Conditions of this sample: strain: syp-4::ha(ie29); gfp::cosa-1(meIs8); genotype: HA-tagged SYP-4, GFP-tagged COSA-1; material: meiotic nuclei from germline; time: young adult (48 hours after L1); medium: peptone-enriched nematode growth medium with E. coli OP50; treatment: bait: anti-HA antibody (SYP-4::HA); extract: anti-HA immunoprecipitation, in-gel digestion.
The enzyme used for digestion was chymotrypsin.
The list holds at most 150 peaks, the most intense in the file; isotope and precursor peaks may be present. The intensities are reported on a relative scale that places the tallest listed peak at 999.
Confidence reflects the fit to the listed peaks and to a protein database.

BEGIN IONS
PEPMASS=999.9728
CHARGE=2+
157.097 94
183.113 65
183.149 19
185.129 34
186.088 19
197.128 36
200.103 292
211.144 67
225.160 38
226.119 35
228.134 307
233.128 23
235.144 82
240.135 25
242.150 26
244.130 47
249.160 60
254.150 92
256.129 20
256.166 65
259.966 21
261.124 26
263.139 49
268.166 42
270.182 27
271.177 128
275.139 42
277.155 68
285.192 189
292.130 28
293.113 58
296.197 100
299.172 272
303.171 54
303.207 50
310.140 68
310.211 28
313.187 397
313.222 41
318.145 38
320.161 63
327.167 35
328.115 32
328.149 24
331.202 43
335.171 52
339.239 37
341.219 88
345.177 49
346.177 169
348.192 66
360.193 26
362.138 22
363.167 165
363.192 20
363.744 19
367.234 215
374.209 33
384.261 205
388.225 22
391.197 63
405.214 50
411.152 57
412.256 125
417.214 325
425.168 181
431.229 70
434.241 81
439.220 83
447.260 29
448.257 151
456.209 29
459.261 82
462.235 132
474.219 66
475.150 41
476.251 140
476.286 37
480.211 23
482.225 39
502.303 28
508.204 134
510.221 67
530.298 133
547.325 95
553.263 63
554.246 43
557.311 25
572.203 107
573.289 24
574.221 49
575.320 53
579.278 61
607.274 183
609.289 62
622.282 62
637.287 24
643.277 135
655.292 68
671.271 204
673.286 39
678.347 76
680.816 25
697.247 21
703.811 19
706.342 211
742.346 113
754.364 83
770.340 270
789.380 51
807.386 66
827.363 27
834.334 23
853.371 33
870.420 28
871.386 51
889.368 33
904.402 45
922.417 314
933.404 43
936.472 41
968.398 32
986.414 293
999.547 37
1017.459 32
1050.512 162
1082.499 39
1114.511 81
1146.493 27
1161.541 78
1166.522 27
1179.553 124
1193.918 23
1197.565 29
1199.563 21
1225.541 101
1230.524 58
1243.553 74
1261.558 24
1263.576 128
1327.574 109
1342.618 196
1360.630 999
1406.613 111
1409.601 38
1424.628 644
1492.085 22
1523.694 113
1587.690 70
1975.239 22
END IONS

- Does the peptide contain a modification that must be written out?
  Yes. Modification(s): oxidation on M11.

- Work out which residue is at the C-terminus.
  Y, tyrosine.

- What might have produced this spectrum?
  * VGAALYPPDDM[+15.9949]VVTDKEY: 0.99

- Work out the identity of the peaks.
  157.097  b2
228.134  b3
271.177  a4
293.113  y2-H2O
299.172  b4
384.261  a5
412.256  b5
439.220  y3
547.325  a6
554.246  y4
557.311  b6-H2O
575.320  b6
637.287  y5-H2O
655.292  y5
703.811  y12-H2O^2+
754.364  y6
936.472  y8-CH4SO
1166.522  y10-CH4SO
1230.524  y10
1263.576  y11-CH4SO
1327.574  y11
1360.630  y12-CH4SO
1406.613  y12-H2O
1424.628  y12
1523.694  y13-CH4SO
1587.690  y13

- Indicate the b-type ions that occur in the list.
  b2, b3, b4, b5 and b6.

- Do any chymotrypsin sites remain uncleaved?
  1, namely after L5.

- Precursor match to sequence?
  The deviation from the calculated m/z of 999.9719 is +0.9 ppm.

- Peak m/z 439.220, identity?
  The identity of the m/z 439.220 peak is y3: the last 3 residues (KEY), charge 1+.